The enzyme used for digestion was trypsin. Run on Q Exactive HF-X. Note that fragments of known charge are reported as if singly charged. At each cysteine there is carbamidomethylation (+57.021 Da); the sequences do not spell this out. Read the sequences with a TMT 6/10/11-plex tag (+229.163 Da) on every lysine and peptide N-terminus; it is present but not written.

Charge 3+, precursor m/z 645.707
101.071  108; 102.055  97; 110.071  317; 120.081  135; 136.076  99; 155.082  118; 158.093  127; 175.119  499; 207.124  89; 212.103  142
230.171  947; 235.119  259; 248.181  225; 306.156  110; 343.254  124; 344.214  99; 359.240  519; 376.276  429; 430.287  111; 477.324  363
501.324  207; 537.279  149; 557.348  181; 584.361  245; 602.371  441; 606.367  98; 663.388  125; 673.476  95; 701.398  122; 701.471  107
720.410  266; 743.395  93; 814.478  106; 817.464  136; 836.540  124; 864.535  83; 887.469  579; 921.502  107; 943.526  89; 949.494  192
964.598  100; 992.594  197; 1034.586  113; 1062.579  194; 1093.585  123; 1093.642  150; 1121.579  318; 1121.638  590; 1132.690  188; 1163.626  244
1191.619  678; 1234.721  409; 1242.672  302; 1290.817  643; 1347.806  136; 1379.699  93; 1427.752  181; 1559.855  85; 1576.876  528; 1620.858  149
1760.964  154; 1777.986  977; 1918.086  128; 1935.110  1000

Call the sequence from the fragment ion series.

The precursor is at m/z 645.707, its charge is 3+, and its neutral mass is 1934.099 Da.

y ions: C-terminus first, starting mass water plus a proton (19.018):
y1 175.119: +156.101 = R
y3 359.240: +184.121 = a gap consistent with A + L/I
y ion 701.398: +342.158 = unidentified residues
y ion 814.478: +113.080 = L/I
y ion 943.526: +129.048 = E
Whole peptide (MH+) minus the last y ion: 991.58 = unidentified residues

b ions in order from the N-terminus, measured from a proton (1.007):
b1 344.214: +343.207 = N with the terminal +229.16
b2 701.471: +357.257 = K(+229.16)
b3 864.535: +163.064 = Y
b4 992.594: +128.059 = Q
b5 1121.638: +129.044 = E
b6 1234.721: +113.083 = L/I
b7 1347.806: +113.085 = L/I
b9 1576.876: +229.070 = a gap consistent with D + N
From the last b ion to the whole peptide (MH+ - H2O): 340.22 = unidentified residues

Partial sequence: NKYQELL[gap 229.070][gap 184.121]R. L stands for leucine or isoleucine, which have the same mass.

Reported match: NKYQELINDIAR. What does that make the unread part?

Gap 229.070 -> ND (229.070)
Gap 184.121 -> IA (184.121)
Calculated mass 1934.099 Da; observed 1934.099 Da.

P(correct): 0.99
Annotated peaks: 101.071 imm(Q) | 102.055 imm(E) | 136.076 imm(Y) | 158.093 y1-NH3 | 175.119 y1 | 230.171 cleaved tag | 344.214 b1 | 359.240 y3 | 673.476 a2 | 701.398 y6 | 701.471 b2 | 814.478 y7 | 836.540 a3 | 864.535 b3 | 943.526 y8 | 964.598 a4 | 992.594 b4 | 1093.642 a5 | 1121.638 b5 | 1234.721 b6 | 1347.806 b7 | 1559.855 b9-NH3 | 1576.876 b9 | 1935.110 precursor